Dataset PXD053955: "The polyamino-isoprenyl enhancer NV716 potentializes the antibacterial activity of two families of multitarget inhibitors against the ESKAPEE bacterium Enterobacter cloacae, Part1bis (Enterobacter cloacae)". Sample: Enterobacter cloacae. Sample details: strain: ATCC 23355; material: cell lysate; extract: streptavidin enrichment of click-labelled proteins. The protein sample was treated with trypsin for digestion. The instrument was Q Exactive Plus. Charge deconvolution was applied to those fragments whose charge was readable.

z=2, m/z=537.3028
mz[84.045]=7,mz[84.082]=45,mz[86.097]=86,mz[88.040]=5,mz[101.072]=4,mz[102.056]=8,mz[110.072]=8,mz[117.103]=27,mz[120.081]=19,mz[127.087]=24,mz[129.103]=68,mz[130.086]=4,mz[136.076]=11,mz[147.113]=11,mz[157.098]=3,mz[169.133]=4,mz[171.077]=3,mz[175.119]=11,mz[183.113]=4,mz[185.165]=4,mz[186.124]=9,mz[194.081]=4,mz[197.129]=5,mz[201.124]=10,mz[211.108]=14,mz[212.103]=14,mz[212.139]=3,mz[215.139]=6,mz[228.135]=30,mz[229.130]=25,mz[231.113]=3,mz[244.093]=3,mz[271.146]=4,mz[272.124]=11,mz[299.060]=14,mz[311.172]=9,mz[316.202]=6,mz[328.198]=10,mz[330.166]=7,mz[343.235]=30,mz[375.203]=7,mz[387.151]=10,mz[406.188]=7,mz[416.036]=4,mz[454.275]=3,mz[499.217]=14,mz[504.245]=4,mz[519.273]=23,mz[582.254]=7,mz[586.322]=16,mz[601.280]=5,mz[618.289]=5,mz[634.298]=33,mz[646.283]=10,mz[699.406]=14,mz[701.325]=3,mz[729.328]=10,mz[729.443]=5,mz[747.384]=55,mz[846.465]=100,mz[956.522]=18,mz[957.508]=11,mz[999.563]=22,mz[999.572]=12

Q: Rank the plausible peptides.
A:
#1 VQFINEPVK, high

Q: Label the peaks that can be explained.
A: y1 (147.113), y3 (343.235), y5 (586.322), y6 (699.406), y7 (846.465), b2 (228.135), b3 (375.203), y1-H2O (129.103), y1-NH3 (130.086), y8-H2O (956.522), y8-NH3 (957.508), b2-NH3 (211.108), internal FINE (504.245), E-H2O immonium (84.045), K-NH3 immonium (84.082), L/I immonium (86.097), Q immonium (101.072), E immonium (102.056), F immonium (120.081)

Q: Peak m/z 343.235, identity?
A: m/z 343.235 is due to y3, that is, the last 3 residues (PVK), charge 1+.

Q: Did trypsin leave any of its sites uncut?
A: Missed sites: 0.

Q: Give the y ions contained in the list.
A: y1, y3, y5, y6 and y7.

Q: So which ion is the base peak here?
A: The signal at m/z 846.465 corresponds to y7, namely the last 7 residues (FINEPVK), charge 1+.